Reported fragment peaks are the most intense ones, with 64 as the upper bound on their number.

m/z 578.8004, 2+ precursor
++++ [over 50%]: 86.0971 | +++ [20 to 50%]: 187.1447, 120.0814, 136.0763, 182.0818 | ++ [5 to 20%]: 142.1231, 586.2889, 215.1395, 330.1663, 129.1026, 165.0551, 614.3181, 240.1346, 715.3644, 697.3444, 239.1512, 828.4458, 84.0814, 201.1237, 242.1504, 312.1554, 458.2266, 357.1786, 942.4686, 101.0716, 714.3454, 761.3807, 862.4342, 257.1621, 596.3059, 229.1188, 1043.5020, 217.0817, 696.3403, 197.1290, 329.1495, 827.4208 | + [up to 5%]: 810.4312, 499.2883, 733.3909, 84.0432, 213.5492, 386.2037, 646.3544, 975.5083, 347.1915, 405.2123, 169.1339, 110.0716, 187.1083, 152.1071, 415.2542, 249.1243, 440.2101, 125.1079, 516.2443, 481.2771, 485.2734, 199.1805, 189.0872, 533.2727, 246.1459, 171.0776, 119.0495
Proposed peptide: ITDLQKEFY (confident)
Elemental formula: C54H81N11O17; Monoisotopic mass: 1155.5812 Da; Precursor mass error: +4.4 ppm; Share of listed intensity explained: 70%; Cleavages seen: 7 of 8; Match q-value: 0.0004; Protein match: Protein piccolo (PCLO, Q9Y6V0); Position in protein: 2007-2015; Protein's organism: Homo sapiens; Precursor neutral mass: 1155.586 Da; Order not fixed by the main ion series: K6-E7
Assigned peaks: y1 (182.0818); y2 (329.1495); y4 (586.2889); y5 (714.3454); y6 (827.4208); y7 (942.4686); y8 (1043.5020); b2 (215.1395); b3 (330.1663); b7 (828.4458); b8 (975.5083); y5-H2O (696.3403); y6-H2O²⁺ (405.2123); b2-H2O (197.1290); b3-H2O (312.1554); b7-H2O (810.4312); a2 (187.1447); int(TD-CO) (189.0872); int(DL-CO) (201.1237); int(TD) (217.0817); int(DL) (229.1188); int(LQ) (242.1504); int(QK) (257.1621); int(DLQ) (357.1786); int(QKE) (386.2037); int(TDLQ) (458.2266); int(DLQK) (485.2734); int(LQKE) (499.2883); int(QKEF) (533.2727); Imm-E-H2O (84.0432); Imm-K-NH3 (84.0814); Imm-L/I (86.0971); Imm-Q (101.0716); Imm-F (120.0814); Imm-Y (136.0763)

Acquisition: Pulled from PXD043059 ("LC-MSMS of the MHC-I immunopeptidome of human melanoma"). Sampled organism(s): Homo sapiens. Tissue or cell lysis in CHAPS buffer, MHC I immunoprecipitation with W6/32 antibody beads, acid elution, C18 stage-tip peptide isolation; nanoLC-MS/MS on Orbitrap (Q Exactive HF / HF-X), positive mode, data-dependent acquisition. Sample details: extract: MHC class I immunoprecipitated peptides. Take into account that no protease digestion was applied to these peptides.